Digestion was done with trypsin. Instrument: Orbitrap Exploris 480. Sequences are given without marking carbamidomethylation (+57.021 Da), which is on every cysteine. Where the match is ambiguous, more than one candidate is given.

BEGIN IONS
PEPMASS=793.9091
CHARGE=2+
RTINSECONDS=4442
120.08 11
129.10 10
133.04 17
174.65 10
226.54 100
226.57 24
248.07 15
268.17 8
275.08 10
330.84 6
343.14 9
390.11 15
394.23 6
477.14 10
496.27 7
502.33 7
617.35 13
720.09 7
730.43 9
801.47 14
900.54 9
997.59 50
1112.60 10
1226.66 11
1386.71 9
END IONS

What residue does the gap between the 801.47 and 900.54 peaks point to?
They sit 99.07 apart, and that matches valine (V) (residue mass 99.07).

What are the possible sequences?
1. LSCNDPVAIDLLEK | 0.99

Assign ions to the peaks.
129.10: y1-18
133.04: imm C(cam)
268.17: internal PVA
343.14: b3-18
390.11: internal CND
477.14: internal SCND
496.27: internal PVAID
502.33: y4
617.35: y5
730.43: y6
801.47: y7
900.54: y8
997.59: y9
1112.60: y10
1226.66: y11
1386.71: y12

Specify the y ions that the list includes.
y4, y5, y6, y7, y8, y9, y10, y11 and y12.

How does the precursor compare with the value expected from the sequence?
Theory gives m/z 793.9084; the error is then +0.9 ppm.